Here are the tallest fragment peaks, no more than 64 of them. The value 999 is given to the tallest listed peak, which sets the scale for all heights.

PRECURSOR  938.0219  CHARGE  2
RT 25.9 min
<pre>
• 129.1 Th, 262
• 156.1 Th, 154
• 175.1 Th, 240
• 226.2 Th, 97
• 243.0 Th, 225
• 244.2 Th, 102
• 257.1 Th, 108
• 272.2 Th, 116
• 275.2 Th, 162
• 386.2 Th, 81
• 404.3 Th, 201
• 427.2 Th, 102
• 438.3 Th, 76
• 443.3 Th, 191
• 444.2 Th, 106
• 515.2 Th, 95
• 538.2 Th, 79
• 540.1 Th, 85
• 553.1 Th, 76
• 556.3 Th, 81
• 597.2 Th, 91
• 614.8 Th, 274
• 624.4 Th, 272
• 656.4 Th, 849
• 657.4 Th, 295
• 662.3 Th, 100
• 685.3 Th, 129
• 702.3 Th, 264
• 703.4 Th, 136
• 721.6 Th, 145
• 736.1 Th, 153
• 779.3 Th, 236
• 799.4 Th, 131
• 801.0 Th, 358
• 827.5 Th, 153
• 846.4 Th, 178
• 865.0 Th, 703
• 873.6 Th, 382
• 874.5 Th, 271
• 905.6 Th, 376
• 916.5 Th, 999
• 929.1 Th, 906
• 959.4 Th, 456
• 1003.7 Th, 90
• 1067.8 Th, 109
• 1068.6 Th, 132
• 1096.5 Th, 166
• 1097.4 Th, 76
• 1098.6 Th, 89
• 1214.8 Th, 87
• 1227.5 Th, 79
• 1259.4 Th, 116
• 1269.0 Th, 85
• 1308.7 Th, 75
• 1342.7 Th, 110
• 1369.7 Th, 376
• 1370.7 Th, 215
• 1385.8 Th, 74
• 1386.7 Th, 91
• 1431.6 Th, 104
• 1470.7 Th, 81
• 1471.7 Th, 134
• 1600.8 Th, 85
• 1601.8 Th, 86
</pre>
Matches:
1. PLARDLLHPSLEEEKK (99%)
Mods: none
Elemental formula: C83H139N23O26
Error: +1.6 ppm
Bonds covered: 9 of 15
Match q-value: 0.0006
Order taken from the database: P1-R4, P9-L11
Fragment ions: b_8 = 916.5 | precursor-H2O^2+ = 929.1 | b_15^2+ = 865.0 | y_8 = 959.4 | b_14^2+ = 801.0 | y_1-H2O = 129.1 | b_7 = 779.3 | y_3 = 404.3 | y_9 = 1096.5 | y_2 = 275.2 | b_13 = 1471.7 | b_12 = 1342.7 | y_5 = 662.3 | y_4-H2O = 515.2 | b_14 isotope = 1601.8 | b_14 = 1600.8 | y_3-H2O = 386.2 | y_9 isotope = 1097.4 | b_4 = 438.3 | b_5 = 553.1

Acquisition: Organism(s): Mus musculus. Experimental condition: strain: Swiss; material: embryonic cerebral cortex lysate; time: embryonic day 13.5; extract: Strep-Tactin pull-down, on-bead tryptic digest. Protease used: trypsin. Acquired on Orbitrap Fusion with HCD. Fragments were measured at unit resolution, so match them within 0.5 m/z.